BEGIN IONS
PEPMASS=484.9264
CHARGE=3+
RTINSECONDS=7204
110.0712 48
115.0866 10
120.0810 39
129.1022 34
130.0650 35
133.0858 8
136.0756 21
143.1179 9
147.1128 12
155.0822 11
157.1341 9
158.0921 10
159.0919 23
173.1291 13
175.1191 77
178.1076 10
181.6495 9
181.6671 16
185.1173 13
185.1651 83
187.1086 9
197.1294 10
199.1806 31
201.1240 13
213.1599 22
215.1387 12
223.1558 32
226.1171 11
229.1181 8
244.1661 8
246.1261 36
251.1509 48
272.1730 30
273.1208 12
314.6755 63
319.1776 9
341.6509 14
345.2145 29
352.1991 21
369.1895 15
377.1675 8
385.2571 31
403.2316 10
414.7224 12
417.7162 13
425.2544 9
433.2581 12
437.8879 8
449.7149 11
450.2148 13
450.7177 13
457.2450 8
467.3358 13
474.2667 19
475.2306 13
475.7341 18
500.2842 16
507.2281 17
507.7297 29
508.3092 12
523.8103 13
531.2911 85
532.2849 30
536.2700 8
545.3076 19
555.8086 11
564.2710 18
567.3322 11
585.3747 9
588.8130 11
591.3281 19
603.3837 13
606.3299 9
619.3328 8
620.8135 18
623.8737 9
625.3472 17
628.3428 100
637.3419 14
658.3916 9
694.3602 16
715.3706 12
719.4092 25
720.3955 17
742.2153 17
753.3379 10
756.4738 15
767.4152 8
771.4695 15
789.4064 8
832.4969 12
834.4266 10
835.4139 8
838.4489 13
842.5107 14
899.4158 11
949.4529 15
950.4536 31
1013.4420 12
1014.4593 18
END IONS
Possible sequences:
1) LHTVWTSPGAIDR: high, 99%
Modified residues: none
Molecular formula: C65H101N19O19
Error: +3.6 ppm
Share of listed intensity explained: 32%
Cleavages seen: 9 of 12
Neutral mass: 1451.757 Da
Ion assignments: 628.3428 (y6) | 531.2911 (y5) | 175.1191 (y1) | 314.6755 (y6++) | 251.1509 (b2) | 110.0712 (Imm-H) | 223.1558 (a2) | 159.0919 (Imm-W) | 352.1991 (b3) | 474.2667 (y4) | 637.3419 (b5) | 715.3706 (y7) | 433.2581 (b4-H2O) | 273.1208 (y2-NH3) | 226.1171 (PGA internal) | 158.0921 (y1-NH3) | 403.2316 (y3) | 319.1776 (b5++) | 619.3328 (b5-H2O) | 457.2450 (y4-NH3)
Another precursor seems to contribute: HIINFPTK, charge 2, m/z 485.28; its peaks: 147.1128 (y1) | 345.2145 (y3) | 606.3299 (y5) | 625.3472 (b5) | 719.4092 (y6) | 832.4969 (y7)

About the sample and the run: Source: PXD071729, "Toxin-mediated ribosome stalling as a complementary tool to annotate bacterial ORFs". Sample organism: Mycobacterium tuberculosis H37Rv. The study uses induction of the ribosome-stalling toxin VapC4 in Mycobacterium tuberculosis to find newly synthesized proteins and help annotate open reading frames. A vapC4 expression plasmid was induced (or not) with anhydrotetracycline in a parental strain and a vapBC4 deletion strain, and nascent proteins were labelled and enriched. Digest: trypsin. MS used: Orbitrap Eclipse.